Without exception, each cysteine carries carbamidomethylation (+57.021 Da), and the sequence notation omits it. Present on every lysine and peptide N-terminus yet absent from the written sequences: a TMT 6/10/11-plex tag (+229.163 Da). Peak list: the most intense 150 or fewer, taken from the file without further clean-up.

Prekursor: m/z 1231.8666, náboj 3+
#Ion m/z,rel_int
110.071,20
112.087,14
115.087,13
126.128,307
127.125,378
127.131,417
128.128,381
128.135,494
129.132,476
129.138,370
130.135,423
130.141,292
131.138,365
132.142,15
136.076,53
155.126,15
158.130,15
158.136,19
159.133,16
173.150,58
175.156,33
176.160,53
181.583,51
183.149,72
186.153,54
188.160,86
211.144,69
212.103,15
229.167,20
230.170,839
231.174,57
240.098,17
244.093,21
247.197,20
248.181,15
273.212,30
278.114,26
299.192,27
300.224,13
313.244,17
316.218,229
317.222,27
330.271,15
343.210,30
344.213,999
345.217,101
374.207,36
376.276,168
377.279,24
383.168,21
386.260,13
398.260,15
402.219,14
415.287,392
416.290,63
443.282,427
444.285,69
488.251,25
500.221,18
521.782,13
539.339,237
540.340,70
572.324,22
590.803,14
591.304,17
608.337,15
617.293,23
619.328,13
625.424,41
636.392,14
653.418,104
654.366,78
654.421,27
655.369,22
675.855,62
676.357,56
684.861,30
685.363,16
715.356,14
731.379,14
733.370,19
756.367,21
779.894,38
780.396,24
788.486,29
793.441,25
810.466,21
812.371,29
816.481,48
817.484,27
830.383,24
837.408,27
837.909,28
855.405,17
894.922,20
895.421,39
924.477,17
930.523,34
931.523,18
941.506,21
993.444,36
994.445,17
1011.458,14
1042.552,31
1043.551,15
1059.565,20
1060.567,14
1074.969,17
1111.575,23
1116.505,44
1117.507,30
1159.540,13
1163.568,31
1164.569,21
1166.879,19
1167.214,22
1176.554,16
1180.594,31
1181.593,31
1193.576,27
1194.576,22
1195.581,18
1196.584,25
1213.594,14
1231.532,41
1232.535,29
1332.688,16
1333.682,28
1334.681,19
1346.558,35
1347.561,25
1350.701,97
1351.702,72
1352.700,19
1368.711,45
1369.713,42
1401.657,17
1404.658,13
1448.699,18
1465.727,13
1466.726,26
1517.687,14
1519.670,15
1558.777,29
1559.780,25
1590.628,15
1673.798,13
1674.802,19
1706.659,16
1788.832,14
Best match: NVPLYNERNNDDDEDDGIS(+79.97)S(+79.97)TMRDYK, 98%
PTMs: phosphorylation on S19 and phosphorylation on S20 | Precursor mass error: +0.9 ppm | Bond coverage: 16 of 25 | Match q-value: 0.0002 | Protein's organism: Plasmodium falciparum | Observed mass: 3692.578 Da | Order not shown by the fragments: P3-L4, N9-D11, E14-S20
Peak labels: 344.213 (b1) | 230.170 (tag ion) | 128.135 (reporter) | 129.132 (reporter) | 443.282 (b2) | 130.135 (reporter) | 127.131 (reporter) | 415.287 (a2) | 128.128 (reporter) | 127.125 (reporter) | 129.138 (reporter) | 131.138 (reporter) | 126.128 (reporter) | 130.141 (reporter) | 539.339 (y2) | 316.218 (a1) | 376.276 (y1) | 653.418 (b4) | 345.217 (b1 M+1) | 654.366 (y3) | 183.149 (internal PL-CO) | 540.340 (y2 M+1) | 211.144 (internal PL) | 444.285 (b2 M+1) | 416.290 (a2 M+1) | 231.174 (tag ion M+1) | 136.076 (imm(Y)) | 816.481 (b5) | 625.424 (a4) | 895.421 (b13^2 M+1) | 779.894 (b11^2) | 374.207 (internal PLY) | 930.523 (b6) | 1042.552 (y6) | 788.486 (a5) | 1558.777 (b11) | 837.909 (b12^2 M+1) | 317.222 (a1 M+1) | 817.484 (b5 M+1) | 837.408 (b12^2) | 654.421 (b4 M+1) | 278.114 (internal YN) | 1559.780 (b11 M+1) | 488.251 (internal PLYN) | 793.441 (y4-NH3) | 780.396 (b11^2 M+1) | 377.279 (y1 M+1) | 617.293 (internal PLYNE) | 1111.575 (y7-H3PO4) | 655.369 (y3 M+1) | 810.466 (y4) | 244.093 (internal NE) | 941.506 (y5) | 894.922 (b13^2) | 1059.565 (b7) | 1674.802 (b12 M+1) | 931.523 (b6 M+1) | 500.221 (internal RNND) | 924.477 (y5-NH3) | 608.337 (b8^2) | 1043.551 (y6 M+1) | 132.142 (reporter M+1) | 636.392 (b4-NH3) | 1788.832 (b13) | 112.087 (imm(R-NH3)) | 1060.567 (b7 M+1) | 521.782 (y6^2) | 1673.798 (b12)

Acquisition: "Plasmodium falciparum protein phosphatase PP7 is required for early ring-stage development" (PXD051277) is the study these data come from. The sample originates from Plasmodium falciparum 3D7. Sample conditions: strain: 3D7 DiCre PP7-HA:loxP; material: schizonts (saponin-lysed parasite pellet); medium: RPMI 1640 with Albumax II in human erythrocytes; extract: SMOAC phosphopeptide enrichment, basic reversed-phase fractionation; tmt channels: vehicle (DMSO) vs rapamycin-induced PP7 disruption, 5 each; fraction: fraction 4. Protease for the digest: trypsin. Instrument: Orbitrap Eclipse, HCD.